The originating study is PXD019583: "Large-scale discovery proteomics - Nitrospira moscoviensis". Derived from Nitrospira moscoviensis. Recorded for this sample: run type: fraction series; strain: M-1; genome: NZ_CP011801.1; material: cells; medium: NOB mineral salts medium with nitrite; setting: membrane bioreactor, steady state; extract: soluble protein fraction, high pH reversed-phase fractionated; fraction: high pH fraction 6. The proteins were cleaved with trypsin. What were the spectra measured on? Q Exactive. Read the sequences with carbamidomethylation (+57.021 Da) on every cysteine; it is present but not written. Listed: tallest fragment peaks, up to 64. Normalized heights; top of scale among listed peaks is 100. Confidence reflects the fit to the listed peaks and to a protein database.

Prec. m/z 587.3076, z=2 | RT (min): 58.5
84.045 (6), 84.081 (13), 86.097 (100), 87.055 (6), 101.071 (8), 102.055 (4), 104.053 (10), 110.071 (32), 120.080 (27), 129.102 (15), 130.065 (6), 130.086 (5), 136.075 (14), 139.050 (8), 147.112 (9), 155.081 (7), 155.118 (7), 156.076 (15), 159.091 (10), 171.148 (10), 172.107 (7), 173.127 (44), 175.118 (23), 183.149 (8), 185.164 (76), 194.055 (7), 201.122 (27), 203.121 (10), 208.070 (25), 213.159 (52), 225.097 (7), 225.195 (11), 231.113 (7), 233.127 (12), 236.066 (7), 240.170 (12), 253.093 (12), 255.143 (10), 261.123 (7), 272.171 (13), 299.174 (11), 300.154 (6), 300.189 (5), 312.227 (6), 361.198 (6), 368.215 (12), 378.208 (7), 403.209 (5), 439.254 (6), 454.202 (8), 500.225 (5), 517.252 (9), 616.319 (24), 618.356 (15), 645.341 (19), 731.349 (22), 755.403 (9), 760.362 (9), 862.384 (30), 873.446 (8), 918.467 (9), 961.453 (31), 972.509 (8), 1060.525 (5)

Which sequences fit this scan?
IVVMDVNMPR (secure, 99%)

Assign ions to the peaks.
86.097 is imm(L/I), 87.055 is imm(N), 104.053 is imm(M), 175.118 is y1+, 185.164 is a2+, 203.121 is VM-CO internal, 213.159 is b2+, 231.113 is VM internal, 255.143 is y2-NH3+, 272.171 is y2+, 300.154 is y5-NH3++, 312.227 is b3+, 403.209 is y3+, 500.225 is y4-NH3+, 517.252 is y4+, 616.319 is y5+, 731.349 is y6+, 862.384 is y7+, 961.453 is y8+, 1060.525 is y9+

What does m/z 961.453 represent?
m/z 961.453 is assigned as y8+, that is, the last 8 residues (VMDVNMPR), charge 1+.

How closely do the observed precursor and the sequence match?
Calculated m/z: 587.3096; error: -3.4 ppm.